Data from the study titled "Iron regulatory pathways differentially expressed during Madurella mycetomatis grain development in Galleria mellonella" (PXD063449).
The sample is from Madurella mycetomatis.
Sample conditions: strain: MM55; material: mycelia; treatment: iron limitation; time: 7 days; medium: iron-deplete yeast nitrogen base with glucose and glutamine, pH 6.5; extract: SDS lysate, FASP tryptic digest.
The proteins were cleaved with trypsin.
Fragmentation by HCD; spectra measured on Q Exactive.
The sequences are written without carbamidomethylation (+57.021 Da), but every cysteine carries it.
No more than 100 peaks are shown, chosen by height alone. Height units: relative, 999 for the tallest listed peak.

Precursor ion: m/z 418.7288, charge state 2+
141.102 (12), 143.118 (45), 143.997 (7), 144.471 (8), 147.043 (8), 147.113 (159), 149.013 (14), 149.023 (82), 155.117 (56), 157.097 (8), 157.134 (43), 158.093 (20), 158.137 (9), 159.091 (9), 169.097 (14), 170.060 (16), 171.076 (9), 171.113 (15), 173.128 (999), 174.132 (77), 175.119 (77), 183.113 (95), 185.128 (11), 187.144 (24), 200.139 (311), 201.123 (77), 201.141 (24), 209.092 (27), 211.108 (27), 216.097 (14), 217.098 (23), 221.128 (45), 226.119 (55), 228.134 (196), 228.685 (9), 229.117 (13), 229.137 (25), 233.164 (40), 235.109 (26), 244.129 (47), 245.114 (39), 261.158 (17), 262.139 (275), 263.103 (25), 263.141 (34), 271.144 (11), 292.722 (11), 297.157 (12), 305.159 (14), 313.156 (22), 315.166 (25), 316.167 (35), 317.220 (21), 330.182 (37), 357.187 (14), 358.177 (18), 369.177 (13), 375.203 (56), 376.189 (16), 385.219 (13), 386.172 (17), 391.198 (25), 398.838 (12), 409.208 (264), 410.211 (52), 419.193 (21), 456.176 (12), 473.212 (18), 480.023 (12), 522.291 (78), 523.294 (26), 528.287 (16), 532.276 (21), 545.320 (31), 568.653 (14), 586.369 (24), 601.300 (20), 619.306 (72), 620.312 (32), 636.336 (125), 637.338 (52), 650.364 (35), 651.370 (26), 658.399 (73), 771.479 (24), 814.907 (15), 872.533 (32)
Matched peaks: 147.113 -> y1 | 173.128 -> a2 | 174.132 -> a2 13C | 183.113 -> b2-H2O | 200.139 -> internal LN-CO | 201.123 -> b2 | 201.141 -> internal LN-CO 13C | 228.134 -> internal LN | 229.137 -> internal LN 13C | 233.164 -> internal LF-CO | 235.109 -> internal FD-CO | 244.129 -> y2-H2O | 245.114 -> y2-NH3 | 261.158 -> internal LF | 262.139 -> y2 | 263.103 -> internal FD | 263.141 -> y2 13C | 297.157 -> b3-H2O | 315.166 -> b3 | 375.203 -> internal NLF | 376.189 -> internal LFD | 391.198 -> y3-H2O | 409.208 -> y3 | 410.211 -> y3 13C | 522.291 -> y4 | 523.294 -> y4 13C | 619.306 -> y5-NH3 | 620.312 -> y5-NH3 13C | 636.336 -> y5 | 637.338 -> y5 13C
Peptide candidates:
1) SLNLFDK (confident)
Modifications: none; Formula: C38H61N9O12; Intensity explained: 71%; Backbone bonds with an ion: 5 of 6; Protein's organism: Madurella mycetomatis; Precursor neutral mass: 835.443 Da; Order not fixed by the main ion series: S1-L2